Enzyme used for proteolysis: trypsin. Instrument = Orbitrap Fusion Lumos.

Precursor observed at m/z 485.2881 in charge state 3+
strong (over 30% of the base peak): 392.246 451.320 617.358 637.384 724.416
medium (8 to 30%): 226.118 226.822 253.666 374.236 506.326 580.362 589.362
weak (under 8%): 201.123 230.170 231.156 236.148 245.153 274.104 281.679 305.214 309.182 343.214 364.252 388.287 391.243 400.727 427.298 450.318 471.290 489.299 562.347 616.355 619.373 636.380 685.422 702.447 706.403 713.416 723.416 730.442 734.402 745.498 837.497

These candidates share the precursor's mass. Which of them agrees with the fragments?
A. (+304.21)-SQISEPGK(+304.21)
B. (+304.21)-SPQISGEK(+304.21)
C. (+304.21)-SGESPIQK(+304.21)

The answer is B. The counts of b and y ions that match are 2 for A, 9 for B and 2 for C.

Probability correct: 99%
Labelled peaks: internal IS = 201.123, internal PQ = 226.118, internal SGE = 274.104, y2-H2O++ = 281.679, whole tag = 305.214, a1+ = 364.252, b1+ = 392.246, y1+ = 451.320, b2-H2O+ = 471.290, b2+ = 489.299, y2-H2O+ = 562.347, y2+ = 580.362, a3+ = 589.362, b3+ = 617.358, y3-H2O+ = 619.373, y3+ = 637.384, a4+ = 702.447, y4-H2O+ = 706.403, b4-NH3+ = 713.416, y4+ = 724.416, b4+ = 730.442, y5+ = 837.497